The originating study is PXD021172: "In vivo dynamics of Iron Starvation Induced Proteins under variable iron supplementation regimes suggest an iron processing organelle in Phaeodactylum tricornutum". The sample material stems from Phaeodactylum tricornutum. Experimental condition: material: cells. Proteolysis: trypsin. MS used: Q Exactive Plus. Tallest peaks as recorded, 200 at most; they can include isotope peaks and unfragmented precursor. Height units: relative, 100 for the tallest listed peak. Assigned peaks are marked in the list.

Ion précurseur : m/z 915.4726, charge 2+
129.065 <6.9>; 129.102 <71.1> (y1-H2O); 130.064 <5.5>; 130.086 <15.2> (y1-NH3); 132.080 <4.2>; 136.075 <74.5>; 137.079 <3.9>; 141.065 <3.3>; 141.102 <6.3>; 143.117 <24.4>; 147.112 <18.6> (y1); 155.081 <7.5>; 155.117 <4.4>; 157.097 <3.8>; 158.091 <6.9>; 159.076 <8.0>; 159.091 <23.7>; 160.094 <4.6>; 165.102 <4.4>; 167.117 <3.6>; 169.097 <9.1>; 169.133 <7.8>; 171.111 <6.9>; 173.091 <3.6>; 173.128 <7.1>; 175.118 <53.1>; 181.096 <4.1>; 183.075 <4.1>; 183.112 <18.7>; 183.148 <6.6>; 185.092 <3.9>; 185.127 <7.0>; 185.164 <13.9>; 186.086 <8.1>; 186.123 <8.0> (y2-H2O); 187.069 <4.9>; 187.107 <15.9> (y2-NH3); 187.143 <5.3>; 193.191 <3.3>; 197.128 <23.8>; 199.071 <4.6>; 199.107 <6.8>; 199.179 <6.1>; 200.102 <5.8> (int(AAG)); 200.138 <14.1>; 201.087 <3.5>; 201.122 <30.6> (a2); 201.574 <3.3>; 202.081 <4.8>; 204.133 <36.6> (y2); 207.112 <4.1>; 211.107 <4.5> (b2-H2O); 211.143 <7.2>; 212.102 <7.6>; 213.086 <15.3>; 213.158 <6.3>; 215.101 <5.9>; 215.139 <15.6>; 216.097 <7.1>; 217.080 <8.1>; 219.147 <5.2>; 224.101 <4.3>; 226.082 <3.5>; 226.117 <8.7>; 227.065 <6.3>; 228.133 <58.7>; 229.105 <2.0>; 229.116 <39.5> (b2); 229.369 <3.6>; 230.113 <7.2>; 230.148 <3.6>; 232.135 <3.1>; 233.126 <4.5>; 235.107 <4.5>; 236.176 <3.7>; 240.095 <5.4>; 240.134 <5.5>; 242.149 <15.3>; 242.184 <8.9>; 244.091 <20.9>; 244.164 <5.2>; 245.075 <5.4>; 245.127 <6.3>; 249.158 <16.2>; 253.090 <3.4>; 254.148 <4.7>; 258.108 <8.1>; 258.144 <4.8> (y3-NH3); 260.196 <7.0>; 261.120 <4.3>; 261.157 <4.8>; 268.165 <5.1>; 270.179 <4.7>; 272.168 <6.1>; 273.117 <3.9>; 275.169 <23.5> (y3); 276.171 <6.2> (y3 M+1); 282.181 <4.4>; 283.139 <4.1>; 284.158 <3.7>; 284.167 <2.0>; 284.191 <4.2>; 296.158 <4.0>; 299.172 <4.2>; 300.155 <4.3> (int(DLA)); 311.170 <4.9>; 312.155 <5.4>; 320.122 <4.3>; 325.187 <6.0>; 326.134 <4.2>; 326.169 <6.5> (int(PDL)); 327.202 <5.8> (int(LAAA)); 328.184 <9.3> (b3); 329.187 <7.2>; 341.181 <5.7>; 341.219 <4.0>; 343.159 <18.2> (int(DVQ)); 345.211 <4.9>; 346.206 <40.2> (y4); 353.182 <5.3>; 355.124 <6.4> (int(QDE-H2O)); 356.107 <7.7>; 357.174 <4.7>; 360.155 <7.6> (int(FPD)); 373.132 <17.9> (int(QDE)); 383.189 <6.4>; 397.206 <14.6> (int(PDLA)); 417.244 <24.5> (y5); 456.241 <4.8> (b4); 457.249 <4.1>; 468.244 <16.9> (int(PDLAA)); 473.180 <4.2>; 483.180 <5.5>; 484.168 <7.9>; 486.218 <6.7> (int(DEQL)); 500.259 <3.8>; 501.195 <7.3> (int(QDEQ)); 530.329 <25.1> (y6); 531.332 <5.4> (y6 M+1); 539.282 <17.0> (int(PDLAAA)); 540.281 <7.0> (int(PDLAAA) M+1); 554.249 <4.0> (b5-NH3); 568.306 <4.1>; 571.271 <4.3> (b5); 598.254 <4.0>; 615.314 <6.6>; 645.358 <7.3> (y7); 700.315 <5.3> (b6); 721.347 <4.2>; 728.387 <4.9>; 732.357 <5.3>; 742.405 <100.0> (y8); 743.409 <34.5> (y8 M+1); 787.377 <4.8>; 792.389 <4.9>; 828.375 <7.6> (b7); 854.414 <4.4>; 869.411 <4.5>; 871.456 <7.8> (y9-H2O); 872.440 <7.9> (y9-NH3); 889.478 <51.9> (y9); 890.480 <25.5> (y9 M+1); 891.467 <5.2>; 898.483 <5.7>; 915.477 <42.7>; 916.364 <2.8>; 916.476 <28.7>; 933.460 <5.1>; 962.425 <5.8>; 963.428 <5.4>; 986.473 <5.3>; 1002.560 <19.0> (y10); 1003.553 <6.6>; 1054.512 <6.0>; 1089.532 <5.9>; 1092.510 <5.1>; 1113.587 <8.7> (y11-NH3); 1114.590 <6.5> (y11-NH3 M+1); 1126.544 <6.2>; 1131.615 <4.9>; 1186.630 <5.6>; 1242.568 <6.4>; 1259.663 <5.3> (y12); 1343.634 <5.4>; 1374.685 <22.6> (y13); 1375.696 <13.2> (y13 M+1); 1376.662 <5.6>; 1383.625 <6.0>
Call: LDVQDEQLFPDLAAAGK
Match probability: 99%
Alternatives: -
Elemental formula: C81H128N20O28 | Calculated mass: 1828.9207 Da | Intensity explained: 44% | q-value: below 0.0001 | From protein: Uncharacterized protein (PHATRDRAFT_31811, B7FPE7) | Residues: 296-312 | Order not fixed by the main ion series: L1-D2